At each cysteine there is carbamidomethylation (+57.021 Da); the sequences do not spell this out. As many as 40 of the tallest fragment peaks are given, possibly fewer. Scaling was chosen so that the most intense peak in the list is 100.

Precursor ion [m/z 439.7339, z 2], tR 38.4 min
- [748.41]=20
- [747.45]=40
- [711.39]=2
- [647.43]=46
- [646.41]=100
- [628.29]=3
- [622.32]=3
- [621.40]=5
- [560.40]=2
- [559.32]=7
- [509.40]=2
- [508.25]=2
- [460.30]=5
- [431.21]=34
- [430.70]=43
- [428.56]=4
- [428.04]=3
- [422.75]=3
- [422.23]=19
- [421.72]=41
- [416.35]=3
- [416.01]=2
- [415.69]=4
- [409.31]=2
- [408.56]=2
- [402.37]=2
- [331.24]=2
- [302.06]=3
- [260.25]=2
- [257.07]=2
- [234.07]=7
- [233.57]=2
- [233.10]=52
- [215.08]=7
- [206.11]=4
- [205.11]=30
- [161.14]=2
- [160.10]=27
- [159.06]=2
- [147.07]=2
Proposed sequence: MTSVEALK, 99%
Mods: none
Molecular formula: C37H67N9O13S
Calculated mass: 877.4579 Da
Mass error: -5.3 ppm
Matched intensity: 67%
Source protein: Protein kinase domain-containing protein (AB1Y20_011543, A0AB34IJG1)
Residues whose order the peaks leave open: none
Peak assignments: y(1) 147.07; a(2) 205.11; b(2)-H2O 215.08; b(2) 233.10; y(2) 260.25; b(3)-H2O 302.06; y(3) 331.24; precursor-H2O++ 430.70; y(4) 460.30; y(5) 559.32; y(5) M+1 560.40; y(6)-H2O 628.29; y(6) 646.41; y(6) M+1 647.43; y(7) 747.45; y(7) M+1 748.41

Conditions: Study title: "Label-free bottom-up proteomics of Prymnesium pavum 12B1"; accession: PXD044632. Taxonomy: Prymnesium parvum. Recorded for this sample: strain: 12B1; material: lyophilized cell pellet; extract: tryptic peptides (urea/SDS lysate). Protease for the digest: trypsin. Mass spectrometer: Orbitrap Fusion. Fragmentation method: CID. Fragment m/z values are accurate only to about 0.5.